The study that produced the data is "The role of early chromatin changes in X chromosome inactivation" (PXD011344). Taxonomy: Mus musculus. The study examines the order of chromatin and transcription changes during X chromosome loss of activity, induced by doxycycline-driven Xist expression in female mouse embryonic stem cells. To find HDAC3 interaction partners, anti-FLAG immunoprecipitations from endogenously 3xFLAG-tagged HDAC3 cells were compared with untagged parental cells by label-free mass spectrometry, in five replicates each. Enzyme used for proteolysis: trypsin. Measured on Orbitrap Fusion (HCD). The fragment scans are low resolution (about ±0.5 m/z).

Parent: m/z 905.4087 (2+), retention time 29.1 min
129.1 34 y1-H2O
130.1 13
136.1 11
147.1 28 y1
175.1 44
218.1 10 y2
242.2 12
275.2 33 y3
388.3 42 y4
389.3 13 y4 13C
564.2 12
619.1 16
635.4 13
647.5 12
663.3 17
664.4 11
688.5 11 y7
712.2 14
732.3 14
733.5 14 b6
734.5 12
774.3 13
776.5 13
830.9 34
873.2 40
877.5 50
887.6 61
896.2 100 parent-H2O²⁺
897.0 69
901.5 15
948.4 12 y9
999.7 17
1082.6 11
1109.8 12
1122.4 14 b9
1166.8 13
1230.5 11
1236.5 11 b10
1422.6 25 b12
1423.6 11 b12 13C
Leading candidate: EGQFRDEMENADLGAK - 99%
Modifications: none; Elemental formula: C74H116N22O29S; Monoisotopic mass: 1808.7999 Da; Intensity explained: 39%; Bonds covered: 8 of 15; Precursor neutral mass: 1808.803 Da